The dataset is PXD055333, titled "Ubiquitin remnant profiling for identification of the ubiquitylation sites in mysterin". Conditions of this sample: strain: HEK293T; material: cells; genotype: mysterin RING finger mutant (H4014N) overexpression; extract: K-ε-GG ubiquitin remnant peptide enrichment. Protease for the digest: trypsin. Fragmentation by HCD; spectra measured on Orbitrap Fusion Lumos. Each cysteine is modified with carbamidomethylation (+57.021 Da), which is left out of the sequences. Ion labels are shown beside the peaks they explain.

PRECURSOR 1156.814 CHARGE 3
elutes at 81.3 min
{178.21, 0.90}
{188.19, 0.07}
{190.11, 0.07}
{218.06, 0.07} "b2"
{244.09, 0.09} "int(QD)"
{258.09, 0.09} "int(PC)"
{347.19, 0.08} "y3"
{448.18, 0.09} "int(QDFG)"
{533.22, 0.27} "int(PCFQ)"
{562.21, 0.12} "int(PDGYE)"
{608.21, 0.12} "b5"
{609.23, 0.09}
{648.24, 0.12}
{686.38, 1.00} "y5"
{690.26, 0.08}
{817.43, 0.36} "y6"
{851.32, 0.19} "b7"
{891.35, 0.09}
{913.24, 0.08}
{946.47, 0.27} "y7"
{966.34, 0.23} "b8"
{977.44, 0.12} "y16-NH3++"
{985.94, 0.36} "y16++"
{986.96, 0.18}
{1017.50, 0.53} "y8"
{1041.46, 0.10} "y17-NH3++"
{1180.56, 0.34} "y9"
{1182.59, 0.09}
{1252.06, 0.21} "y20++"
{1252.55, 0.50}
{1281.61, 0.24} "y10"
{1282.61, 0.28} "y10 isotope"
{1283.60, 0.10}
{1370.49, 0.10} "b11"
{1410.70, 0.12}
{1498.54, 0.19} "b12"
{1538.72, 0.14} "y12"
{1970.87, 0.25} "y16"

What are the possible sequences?
GCQDFGWDPCFQPDGYEQTYAEMPK(+114.04)AEK (confidence 99%)

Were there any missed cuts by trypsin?
The peptide contains none.

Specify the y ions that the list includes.
y3, y5, y6, y7, y8, y9, y10, y12, y16 and y20.

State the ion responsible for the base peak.
The peak at m/z 686.38 is y5: the last 5 residues (PKAEK), charge 1+.

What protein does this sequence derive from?
Inosine triphosphate pyrophosphatase (ITPA, Q9BY32), residues 145 to 172.